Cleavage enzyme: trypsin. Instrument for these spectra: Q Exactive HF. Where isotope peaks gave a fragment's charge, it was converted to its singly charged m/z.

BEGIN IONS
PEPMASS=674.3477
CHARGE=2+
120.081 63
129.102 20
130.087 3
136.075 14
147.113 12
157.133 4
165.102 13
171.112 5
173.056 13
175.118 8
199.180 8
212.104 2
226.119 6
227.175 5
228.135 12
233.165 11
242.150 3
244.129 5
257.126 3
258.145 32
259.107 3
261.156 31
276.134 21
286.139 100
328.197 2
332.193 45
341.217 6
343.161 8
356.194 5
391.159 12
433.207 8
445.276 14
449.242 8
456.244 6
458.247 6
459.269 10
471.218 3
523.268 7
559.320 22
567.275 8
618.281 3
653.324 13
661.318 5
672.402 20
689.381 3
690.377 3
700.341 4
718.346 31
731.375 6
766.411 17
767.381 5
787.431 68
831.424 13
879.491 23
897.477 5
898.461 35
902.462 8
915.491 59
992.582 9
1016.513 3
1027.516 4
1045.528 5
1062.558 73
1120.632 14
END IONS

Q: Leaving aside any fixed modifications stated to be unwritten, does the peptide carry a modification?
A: Nope.

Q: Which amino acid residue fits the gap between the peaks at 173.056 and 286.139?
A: The spacing comes out at 113.083. That corresponds to leucine or isoleucine (L/I), residue mass 113.084.

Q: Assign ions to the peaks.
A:
  147.113 y1
  261.156 y2
  332.193 y3
  445.276 y4
  559.320 y5
  672.402 y6
  787.431 y7
  915.491 y8
  458.247 y8++
  1062.558 y9
  173.056 b2
  286.139 b3
  433.207 b4
  1016.513 b9
  129.102 y1-H2O
  130.087 y1-NH3
  244.129 y2-NH3
  897.477 y8-H2O
  898.461 y8-NH3
  449.242 y8-H2O++
  1045.528 y9-NH3
  523.268 y9-NH3++
  258.145 a3
  171.112 int. GL
  228.135 int. LN
  276.134 int. FQ
  341.217 int. LNI
  343.161 int. DLN
  391.159 int. FQD
  456.244 int. DLNI
  471.218 int. QDLN
  120.081 F immonium

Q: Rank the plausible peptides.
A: DGLFQDLNIANK
Match confidence: 99%